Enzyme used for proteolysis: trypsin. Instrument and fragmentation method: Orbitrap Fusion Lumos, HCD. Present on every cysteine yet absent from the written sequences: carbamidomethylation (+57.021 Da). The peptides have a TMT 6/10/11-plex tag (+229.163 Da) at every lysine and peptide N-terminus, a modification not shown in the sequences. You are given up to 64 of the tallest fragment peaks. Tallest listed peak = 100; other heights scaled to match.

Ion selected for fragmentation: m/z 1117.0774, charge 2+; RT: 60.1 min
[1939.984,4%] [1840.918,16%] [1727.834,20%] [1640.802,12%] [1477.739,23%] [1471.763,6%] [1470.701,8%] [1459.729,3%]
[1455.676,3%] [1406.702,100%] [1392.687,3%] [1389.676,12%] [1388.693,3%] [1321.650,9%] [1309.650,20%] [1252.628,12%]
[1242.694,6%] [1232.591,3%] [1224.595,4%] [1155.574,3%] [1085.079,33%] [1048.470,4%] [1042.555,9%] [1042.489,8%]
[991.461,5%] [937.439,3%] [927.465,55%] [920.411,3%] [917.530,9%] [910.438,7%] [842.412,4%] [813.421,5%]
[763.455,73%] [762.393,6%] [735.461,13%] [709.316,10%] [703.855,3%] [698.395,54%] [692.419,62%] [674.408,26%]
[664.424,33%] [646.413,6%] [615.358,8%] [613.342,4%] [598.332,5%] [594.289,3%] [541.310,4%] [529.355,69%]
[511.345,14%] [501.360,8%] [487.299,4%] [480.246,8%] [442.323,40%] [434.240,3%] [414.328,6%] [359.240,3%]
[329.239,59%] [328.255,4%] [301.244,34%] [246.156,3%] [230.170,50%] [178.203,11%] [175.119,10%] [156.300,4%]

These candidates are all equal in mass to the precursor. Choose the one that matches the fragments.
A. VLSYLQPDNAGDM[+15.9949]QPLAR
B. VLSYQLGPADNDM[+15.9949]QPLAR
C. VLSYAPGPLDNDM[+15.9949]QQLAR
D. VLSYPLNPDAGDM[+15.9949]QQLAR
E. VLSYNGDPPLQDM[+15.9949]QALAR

Candidate C. Per candidate, the matched b and y ions number 7 for A, 7 for B, 16 for C, 11 for D and 7 for E.

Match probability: 0.99
Matched peaks:
mz,ion
1406.70,y13-CH4SO
763.46,b5
529.36,b3
692.42,b4
329.24,b1
927.47,y8-CH4SO
698.40,y6-CH4SO
230.17,intact tag
442.32,b2
301.24,a1
1085.08,precursor-CH4SO++
664.42,a4
674.41,b4-H2O
1477.74,y14-CH4SO
1727.83,y16-CH4SO
1309.65,y12-CH4SO
1840.92,y17-CH4SO
511.35,b3-H2O
735.46,a5
1640.80,y15-CH4SO
1252.63,y11-CH4SO
175.12,y1
917.53,b7
1042.49,y9-CH4SO
480.25,PGPLD internal
615.36,y5
1470.70,y13
501.36,a3
1242.69,b10
414.33,a2
1471.76,b12
762.39,y6
991.46,y8
598.33,y5-NH3
813.42,y7-CH4SO
487.30,y4
246.16,y2
1155.57,y10-CH4SO
594.29,PGPLDN internal
359.24,y3